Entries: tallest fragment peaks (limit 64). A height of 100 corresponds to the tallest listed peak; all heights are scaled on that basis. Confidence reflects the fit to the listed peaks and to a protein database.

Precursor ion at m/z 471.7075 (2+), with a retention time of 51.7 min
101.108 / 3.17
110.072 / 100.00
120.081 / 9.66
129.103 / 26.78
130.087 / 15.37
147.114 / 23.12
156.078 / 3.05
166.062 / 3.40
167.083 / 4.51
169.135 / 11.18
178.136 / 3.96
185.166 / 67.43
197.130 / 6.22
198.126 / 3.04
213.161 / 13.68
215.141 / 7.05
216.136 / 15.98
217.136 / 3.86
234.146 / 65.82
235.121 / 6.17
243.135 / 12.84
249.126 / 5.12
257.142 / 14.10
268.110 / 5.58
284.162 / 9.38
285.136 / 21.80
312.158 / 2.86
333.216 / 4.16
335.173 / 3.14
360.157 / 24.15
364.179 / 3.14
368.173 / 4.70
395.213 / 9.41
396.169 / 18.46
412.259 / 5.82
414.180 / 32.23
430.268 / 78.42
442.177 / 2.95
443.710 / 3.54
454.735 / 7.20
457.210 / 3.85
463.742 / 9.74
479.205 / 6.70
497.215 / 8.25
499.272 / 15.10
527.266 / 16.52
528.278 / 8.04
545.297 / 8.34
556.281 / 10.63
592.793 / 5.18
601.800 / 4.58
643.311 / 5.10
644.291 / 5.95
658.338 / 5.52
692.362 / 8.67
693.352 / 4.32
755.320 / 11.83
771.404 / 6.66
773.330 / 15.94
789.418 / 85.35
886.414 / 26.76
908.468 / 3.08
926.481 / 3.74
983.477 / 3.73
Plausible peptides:
#1 DPFAM(ox)MSK (low, 55%)
#2 DPFAMM(ox)SK (very low, 30%)
#3 other (very low, 15%)
Localization is not certain.
Source protein: Protein translocation protein SEC63 (SEC63, P14906)
Matched peaks (best match): 101.11 immonium K; 120.08 immonium F; 129.10 y1-H2O; 130.09 y1-NH3; 147.11 y1; 216.14 y2-H2O; 234.15 y2; 360.16 b3

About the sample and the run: The origin of the sample is Saccharomyces cerevisiae. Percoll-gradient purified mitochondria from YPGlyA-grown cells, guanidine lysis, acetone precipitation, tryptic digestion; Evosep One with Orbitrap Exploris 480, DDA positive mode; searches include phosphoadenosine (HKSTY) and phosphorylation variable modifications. Experimental condition: material: mitochondria; genotype: fmp40 deletion; method: Orbitrap Exploris 480, DDA positive mode. Digestion was done with trypsin. These are HCD spectra.